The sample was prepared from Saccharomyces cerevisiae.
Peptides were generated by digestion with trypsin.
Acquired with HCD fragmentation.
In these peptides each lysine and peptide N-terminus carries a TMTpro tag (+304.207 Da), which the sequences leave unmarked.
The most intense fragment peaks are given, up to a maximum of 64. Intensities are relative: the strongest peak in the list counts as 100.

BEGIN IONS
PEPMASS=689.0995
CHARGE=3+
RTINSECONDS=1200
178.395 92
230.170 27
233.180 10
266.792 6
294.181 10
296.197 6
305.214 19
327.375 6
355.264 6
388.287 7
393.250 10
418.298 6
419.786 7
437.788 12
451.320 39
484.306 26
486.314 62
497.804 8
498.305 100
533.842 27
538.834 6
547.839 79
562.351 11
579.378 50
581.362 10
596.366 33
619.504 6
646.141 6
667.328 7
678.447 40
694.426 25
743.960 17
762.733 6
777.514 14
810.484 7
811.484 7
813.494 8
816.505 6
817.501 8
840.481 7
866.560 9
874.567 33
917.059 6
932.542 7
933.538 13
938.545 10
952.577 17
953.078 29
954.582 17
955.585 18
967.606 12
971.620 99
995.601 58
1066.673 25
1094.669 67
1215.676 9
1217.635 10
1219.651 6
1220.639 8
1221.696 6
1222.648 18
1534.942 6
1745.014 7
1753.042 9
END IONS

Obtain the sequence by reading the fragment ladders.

Taking the precursor at m/z 689.0995 with its charge of 3+, we get a neutral mass of 2064.277 Da.

y series, read from the C-terminus, starting from water plus a proton (19.018):
y1 451.320: +432.302 = K(+304.21)
y2 579.378: +128.058 = Q
y3 678.447: +99.069 = V
y4 777.514: +99.067 = V
y5 874.567: +97.053 = P
y6 971.620: +97.053 = P
From the last y ion to the whole peptide (MH+): 1093.66 = a gap that this step does not resolve

Start at 1.007 (a proton) and follow the b series from the N-terminus:
b2 866.560: +865.553 = a gap that fits E + K(+304.21), after taking off the terminal +304.21 (order open)
b3 995.601: +129.041 = E
b4 1094.669: +99.068 = V

What the steps support is <865.553>EVPPVVQK; they leave the rest open.

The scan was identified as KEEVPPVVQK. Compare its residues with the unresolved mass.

865.553 = (tmtpro)-K(tmtpro)E (calculated 865.552)
Peptide mass: 2064.276 Da (calculated).

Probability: 99%
Peak assignments:
- 294.181: internal VPP
- 296.197: internal PVV
- 305.214: whole tag
- 393.250: internal VPPV
- 437.788: y5(2+)
- 451.320: y1
- 486.314: y6(2+)
- 498.305: b3(2+)
- 538.834: b4-H2O(2+)
- 547.839: b4(2+)
- 562.351: y2-NH3
- 579.378: y2
- 596.366: b5(2+)
- 678.447: y3
- 694.426: b7(2+)
- 743.960: b8(2+)
- 777.514: y4
- 866.560: b2
- 874.567: y5
- 967.606: a3
- 971.620: y6
- 995.601: b3
- 1066.673: a4
- 1094.669: b4